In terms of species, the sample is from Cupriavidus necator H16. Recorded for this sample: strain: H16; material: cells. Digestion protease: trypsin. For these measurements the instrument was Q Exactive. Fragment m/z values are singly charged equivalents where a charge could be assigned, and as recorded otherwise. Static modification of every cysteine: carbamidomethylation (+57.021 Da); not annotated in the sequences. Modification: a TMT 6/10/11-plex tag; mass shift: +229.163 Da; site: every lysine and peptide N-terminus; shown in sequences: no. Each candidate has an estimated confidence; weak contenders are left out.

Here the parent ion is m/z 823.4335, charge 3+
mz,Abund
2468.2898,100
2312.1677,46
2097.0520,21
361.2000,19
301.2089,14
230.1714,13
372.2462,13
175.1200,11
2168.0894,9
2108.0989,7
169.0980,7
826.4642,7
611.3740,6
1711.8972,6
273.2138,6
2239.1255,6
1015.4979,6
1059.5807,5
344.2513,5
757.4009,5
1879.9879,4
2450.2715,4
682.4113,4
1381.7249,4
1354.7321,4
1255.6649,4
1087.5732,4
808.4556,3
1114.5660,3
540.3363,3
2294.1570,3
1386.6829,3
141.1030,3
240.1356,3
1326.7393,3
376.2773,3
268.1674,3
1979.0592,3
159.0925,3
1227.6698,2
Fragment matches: -
Candidates, best first: unknown
Measured neutral mass: 2467.279 Da